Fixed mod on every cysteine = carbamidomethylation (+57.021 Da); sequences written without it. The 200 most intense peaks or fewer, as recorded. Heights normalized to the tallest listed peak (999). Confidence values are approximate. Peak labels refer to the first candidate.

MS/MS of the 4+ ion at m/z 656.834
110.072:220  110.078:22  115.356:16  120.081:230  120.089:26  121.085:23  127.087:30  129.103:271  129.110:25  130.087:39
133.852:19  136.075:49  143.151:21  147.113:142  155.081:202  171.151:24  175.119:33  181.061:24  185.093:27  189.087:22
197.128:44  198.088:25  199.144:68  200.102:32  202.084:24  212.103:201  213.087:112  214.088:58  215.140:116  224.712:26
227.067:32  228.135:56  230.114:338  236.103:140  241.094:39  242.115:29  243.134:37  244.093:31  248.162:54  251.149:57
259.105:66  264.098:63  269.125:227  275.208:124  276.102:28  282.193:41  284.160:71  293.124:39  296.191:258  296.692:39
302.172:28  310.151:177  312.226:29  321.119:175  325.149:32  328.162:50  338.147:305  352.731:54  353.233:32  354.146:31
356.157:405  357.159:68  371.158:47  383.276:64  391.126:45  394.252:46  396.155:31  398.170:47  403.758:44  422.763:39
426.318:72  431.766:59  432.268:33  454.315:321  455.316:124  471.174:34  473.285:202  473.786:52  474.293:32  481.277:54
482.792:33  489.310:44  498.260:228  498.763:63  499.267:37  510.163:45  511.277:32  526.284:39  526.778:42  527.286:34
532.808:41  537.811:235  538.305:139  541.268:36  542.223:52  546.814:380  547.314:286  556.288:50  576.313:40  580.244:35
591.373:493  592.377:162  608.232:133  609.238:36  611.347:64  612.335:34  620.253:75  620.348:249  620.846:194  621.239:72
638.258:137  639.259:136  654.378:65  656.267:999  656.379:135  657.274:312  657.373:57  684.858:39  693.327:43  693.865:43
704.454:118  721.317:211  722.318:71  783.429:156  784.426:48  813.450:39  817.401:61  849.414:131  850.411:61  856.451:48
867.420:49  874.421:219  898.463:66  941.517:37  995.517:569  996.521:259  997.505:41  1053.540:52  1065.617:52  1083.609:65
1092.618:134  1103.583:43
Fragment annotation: [(147.113, "y_1 +K"), (275.208, "y_2 +K"), (783.429, "y_6"), (898.463, "y_7 +D"), (995.517, "y_8 +P"), (498.260, "y_8++"), (693.327, "y_11++ +M[+15.9949]QD"), (383.276, "b_3 +RIL"), (454.315, "b_4 +A"), (591.373, "b_5 +H"), (296.191, "b_5++"), (704.454, "b_6 +L"), (352.731, "b_6++"), (431.766, "b_8++ +TG"), (1092.618, "b_10 +TE"), (546.814, "b_10++"), (620.348, "b_11++ +F"), (693.865, "b_12++ +M[+15.9949]"), (129.103, "y_1-H2O"), (130.087, "y_1-NH3"), (127.087, "b_2-NH3++"), (394.252, "b_7-H2O++"), (422.763, "b_8-H2O++"), (473.285, "b_9-H2O++"), (537.811, "b_10-H2O++"), (538.305, "b_10-NH3++"), (611.347, "b_11-H2O++"), (684.858, "b_12-H2O++"), (426.318, "a_4"), (185.093, "int DP-CO"), (197.128, "int LT-H2O"), (213.087, "int DP"), (215.140, "int LT"), (244.093, "int QD"), (251.149, "int HL"), (276.102, "int M[+15.9949]Q"), (391.126, "int M[+15.9949]QD"), (396.155, "int EEH"), (471.174, "int PDEE"), (608.232, "int PDEEH"), (721.317, "int PDEEHL"), (110.072, "imm H"), (120.081, "imm F"), (121.085, "imm F iso1"), (296.692, "b_5++ iso1"), (353.233, "b_6++ iso1"), (432.268, "b_8++ iso1"), (455.316, "b_4 iso1"), (473.786, "b_9-H2O++ iso1"), (474.293, "b_9-H2O++ iso2"), (498.763, "y_8++ iso1"), (499.267, "y_8++ iso2"), (547.314, "b_10++ iso1"), (592.377, "b_5 iso1"), (609.238, "int PDEEH iso1"), (620.846, "b_11++ iso1"), (722.318, "int PDEEHL iso1"), (784.426, "y_6 iso1"), (996.521, "y_8 iso1")]
Leading candidate: RILAHLTGTEFM[+15.9949]QDPDEEHLKK - 0.99
Formula: C114H182N32O37S
Theoretical neutral mass: 2623.3064 Da
Matched intensity: 51%
Organism: Homo sapiens
Order taken from the database: R1-L3, T7-G8, T9-E10, Q13-D14, E17-L20

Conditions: The analysed material came from Homo sapiens. Fragmentation used: HCD.